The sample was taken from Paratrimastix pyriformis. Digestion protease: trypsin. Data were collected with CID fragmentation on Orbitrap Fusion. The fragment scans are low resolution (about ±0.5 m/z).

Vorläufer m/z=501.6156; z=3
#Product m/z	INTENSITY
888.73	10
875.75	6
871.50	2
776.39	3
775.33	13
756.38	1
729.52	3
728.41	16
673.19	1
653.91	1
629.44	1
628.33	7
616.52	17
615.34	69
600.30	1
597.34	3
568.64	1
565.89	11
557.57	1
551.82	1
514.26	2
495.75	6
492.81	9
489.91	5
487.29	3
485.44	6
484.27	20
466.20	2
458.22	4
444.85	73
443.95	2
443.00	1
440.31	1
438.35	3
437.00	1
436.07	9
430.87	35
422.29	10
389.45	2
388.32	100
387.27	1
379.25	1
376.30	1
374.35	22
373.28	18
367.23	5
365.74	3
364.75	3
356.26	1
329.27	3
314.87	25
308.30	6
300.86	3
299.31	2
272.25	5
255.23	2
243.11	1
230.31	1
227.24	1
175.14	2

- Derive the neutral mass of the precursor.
  1501.825 Da, found by subtracting 1.00728 from the m/z and multiplying the difference by 3.

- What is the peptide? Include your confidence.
  #1 (tmt)-HFNFLLETPR	near certain

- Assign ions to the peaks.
  255.23,y2-17
272.25,y2
308.30,y5^2
314.87,b3^2
364.75,y6^2
367.23,b1
373.28,y3
388.32,b4^2
438.35,y7^2
444.85,b5^2
484.27,y4-18
485.44,y4-18 iso1
514.26,b2
565.89,b7^2
597.34,y5-18
615.34,y5
628.33,b3
629.44,b3 iso1
728.41,y6
729.52,y6 iso1
775.33,b4
776.39,b4 iso1
888.73,b5